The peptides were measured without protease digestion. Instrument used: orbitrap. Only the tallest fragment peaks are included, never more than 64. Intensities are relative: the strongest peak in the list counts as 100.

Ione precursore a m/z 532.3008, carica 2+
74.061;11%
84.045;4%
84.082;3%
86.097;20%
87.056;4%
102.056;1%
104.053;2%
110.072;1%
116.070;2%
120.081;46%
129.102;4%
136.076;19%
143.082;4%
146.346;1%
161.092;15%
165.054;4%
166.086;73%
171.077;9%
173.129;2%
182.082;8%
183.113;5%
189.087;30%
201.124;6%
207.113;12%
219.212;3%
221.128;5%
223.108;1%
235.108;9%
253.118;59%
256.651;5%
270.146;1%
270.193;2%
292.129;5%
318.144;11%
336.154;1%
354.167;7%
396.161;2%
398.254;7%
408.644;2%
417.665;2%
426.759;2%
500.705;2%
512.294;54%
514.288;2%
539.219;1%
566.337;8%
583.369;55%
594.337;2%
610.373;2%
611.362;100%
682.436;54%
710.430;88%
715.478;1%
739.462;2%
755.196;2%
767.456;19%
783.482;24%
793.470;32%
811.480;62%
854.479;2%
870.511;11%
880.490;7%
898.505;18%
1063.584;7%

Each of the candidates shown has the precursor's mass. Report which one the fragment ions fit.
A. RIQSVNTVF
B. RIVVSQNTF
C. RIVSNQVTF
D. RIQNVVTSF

D, peptide RIQNVVTSF. b and y ions matched: 4 for A, 3 for B, 3 for C and 11 for D.

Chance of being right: 0.99
Peak assignments: 74.061: Imm-T, 84.045: Imm-Q-NH3, 86.097: Imm-L/I, 87.056: Imm-N, 120.081: Imm-F, 161.092: internal TS-CO, 166.086: y(1), 171.077: internal TS-H2O, 173.129: internal VT-CO, 183.113: internal VT-H2O, 189.087: internal TS, 201.124: internal VT, 235.108: y(2)-H2O, 253.118: y(2), 256.651: b(4)++, 270.193: b(2), 336.154: y(3)-H2O, 354.167: y(3), 398.254: b(3), 512.294: b(4), 583.369: a(5), 594.337: b(5)-NH3, 611.362: b(5), 682.436: a(6), 710.430: b(6), 783.482: a(7), 793.470: b(7)-H2O, 811.480: b(7), 870.511: a(8), 898.505: b(8), 1063.584: parent